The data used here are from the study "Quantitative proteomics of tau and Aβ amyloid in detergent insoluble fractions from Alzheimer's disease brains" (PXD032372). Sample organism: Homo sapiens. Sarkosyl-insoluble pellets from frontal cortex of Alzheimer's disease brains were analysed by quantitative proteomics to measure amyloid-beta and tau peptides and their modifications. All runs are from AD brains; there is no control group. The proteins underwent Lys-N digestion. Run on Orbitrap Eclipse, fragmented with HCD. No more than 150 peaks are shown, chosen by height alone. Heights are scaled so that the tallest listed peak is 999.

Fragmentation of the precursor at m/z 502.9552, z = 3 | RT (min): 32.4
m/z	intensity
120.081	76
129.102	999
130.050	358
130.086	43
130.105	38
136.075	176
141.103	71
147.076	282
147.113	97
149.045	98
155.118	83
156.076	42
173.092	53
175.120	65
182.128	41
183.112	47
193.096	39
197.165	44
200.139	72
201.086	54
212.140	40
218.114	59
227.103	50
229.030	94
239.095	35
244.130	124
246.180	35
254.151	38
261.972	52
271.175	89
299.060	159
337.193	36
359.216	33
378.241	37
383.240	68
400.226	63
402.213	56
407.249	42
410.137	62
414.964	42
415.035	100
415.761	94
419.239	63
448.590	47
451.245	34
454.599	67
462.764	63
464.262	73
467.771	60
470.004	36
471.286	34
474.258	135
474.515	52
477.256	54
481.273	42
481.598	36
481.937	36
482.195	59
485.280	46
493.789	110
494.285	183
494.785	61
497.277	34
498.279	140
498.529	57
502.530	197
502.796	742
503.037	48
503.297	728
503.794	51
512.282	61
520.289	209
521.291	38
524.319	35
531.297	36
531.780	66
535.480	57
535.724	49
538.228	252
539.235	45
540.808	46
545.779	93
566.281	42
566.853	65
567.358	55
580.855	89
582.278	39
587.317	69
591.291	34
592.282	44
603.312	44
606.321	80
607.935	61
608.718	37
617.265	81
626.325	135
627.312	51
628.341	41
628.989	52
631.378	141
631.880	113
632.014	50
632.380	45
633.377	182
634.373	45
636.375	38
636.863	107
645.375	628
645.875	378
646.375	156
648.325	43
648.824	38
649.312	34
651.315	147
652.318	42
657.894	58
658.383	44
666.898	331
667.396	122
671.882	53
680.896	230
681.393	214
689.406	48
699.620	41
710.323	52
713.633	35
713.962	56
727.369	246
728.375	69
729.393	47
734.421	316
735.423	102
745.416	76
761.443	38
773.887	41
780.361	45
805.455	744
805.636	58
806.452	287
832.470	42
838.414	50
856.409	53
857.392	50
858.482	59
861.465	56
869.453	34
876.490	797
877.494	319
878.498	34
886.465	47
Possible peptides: {"KRDHQLRLLEAQ": 0.90}
Molecular formula: C64H111N23O19
Theoretical neutral mass: 1505.8427 Da
Explained intensity: 17%
Protein: Kinesin-like protein KIF21A (KIF21A, Q7Z4S6)
Organism: Homo sapiens
Peak labels:
147.076  y_1
218.114  y_2
400.226  b_3
467.771  b_7²⁺
580.855  b_9²⁺
645.375  b_10²⁺
680.896  b_11²⁺
130.050  y_1-NH3
201.086  y_2-NH3
603.312  y_10-NH3²⁺
648.325  b_5-NH3
636.375  b_10-H2O²⁺
636.863  b_10-NH3²⁺
497.277  precursor-NH3³⁺
645.875  b_10²⁺+i
646.375  b_10²⁺+2i
681.393  b_11²⁺+i
Another precursor seems to contribute: KAATITPFR [z=2] - y_1 175.120, b_2 200.139, b_3 271.175, y_3 419.239, y_4 520.289, y_5 633.377, y_6 734.421, y_7 805.455, y_8 876.490